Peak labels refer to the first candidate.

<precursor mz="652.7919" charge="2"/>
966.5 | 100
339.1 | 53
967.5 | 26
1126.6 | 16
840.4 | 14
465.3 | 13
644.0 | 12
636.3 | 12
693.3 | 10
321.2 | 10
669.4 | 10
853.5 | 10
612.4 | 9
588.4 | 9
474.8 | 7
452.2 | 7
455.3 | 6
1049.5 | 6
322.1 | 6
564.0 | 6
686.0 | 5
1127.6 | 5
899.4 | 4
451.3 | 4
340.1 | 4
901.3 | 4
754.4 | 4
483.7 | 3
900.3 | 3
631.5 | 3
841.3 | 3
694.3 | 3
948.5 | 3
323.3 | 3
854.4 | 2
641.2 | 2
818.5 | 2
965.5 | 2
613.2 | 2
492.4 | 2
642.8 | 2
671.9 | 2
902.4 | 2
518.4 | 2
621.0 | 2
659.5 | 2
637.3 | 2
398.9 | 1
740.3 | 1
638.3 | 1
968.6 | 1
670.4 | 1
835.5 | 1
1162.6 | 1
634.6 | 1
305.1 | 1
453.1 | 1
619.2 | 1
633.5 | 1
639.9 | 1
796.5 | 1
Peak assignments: 321.2 = y2-H2O+, 339.1 = y2+, 452.2 = y3+, 453.1 = y3+ isotope, 465.3 = b1+, 612.4 = b2+, 613.2 = b2+ isotope, 636.3 = y5+, 637.3 = y5+ isotope, 644.0 = parent-H2O++, 669.4 = b3+, 670.4 = b3+ isotope, 693.3 = y6+, 694.3 = y6+ isotope, 840.4 = y7+, 841.3 = y7+ isotope, 853.5 = b5+, 854.4 = b5+ isotope, 948.5 = b6-H2O+, 966.5 = b6+, 967.5 = b6+ isotope, 1126.6 = b7+, 1127.6 = b7+ isotope
Likeliest peptide: [+304.2071]-C[+57.0215]FGPSIC[+57.0215]C[+57.0215], 0.99
Modified residues: a TMTpro tag on the N-terminus, carbamidomethylation on C1, carbamidomethylation on C7 and carbamidomethylation on C8; Intensity explained: 75%; Measured neutral mass: 1303.569 Da; Cleavage: one end was not made by the enzyme; Residues the ladder does not order: P4-S5

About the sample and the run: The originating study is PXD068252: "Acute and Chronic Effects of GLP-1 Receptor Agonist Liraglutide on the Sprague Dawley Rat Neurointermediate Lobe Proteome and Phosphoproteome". Sample: Rattus norvegicus. Trypsin digestion, TMTpro 16-plex labelling, high pH reversed-phase fractionation (20 fractions), optional TiO2/FeNTA phosphopeptide enrichment, nano-LC-MS/MS on Orbitrap Fusion Lumos. Sample details: material: neurointermediate lobe of pituitary; strain: Sprague Dawley; fraction: 10. Proteins were proteolysed with trypsin. Setup: Orbitrap Fusion Lumos, CID. Fragment tolerance: 0.5 m/z.